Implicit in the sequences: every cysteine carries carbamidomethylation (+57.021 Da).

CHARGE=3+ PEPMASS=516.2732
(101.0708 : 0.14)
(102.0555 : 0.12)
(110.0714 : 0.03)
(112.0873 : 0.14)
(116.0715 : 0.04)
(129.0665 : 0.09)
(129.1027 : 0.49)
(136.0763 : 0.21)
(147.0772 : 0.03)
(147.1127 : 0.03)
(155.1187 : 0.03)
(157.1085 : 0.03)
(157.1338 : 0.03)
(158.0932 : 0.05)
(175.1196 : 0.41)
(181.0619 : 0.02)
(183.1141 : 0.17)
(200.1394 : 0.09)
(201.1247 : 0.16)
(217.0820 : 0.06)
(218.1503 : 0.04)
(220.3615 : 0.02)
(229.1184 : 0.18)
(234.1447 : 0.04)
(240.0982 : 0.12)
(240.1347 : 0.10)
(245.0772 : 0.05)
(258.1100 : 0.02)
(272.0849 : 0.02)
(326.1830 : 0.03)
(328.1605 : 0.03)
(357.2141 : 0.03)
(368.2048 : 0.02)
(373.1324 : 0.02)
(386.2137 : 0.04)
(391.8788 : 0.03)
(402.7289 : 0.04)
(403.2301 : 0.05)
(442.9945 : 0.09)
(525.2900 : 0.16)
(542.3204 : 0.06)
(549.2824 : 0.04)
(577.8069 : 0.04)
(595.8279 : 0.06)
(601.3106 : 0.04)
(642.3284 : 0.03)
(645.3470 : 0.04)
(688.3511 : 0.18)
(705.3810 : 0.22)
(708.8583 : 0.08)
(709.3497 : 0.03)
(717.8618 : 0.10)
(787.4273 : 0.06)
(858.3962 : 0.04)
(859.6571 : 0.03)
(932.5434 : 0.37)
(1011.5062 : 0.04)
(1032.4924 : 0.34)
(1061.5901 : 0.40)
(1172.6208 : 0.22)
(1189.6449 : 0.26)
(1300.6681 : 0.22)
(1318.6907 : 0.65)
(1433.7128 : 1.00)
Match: LDEQEKVYPNRR
Chance of being right: 0.99
Elemental formula: C66H107N21O22 | Monoisotopic mass: 1545.7900 Da | Precursor mass error: +5.0 ppm | Residues the ladder does not order: P9-R11
Assigned peaks: 101.0708 -> imm(Q), 102.0555 -> imm(E), 112.0873 -> imm(R-NH3), 136.0763 -> imm(Y), 157.1085 -> y1-H2O+, 158.0932 -> y1-NH3+, 175.1196 -> y1+, 201.1247 -> a2+, 217.0820 -> internal DE-CO, 229.1184 -> b2+, 240.0982 -> internal EQ-H2O, 245.0772 -> internal DE, 258.1100 -> internal EQ, 357.2141 -> internal EKV, 368.2048 -> internal PNR, 402.7289 -> y6++, 525.2900 -> y4-NH3+, 542.3204 -> y4+, 688.3511 -> y5-NH3+, 705.3810 -> y5+, 708.8583 -> y11-NH3++, 787.4273 -> y6-NH3+, 932.5434 -> y7+, 1061.5901 -> y8+, 1172.6208 -> y9-NH3+, 1189.6449 -> y9+, 1300.6681 -> y10-H2O+, 1318.6907 -> y10+, 1433.7128 -> y11+

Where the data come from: Experimental condition: material: cell pellet. Digestion protease: trypsin. The peptides were measured on Q Exactive.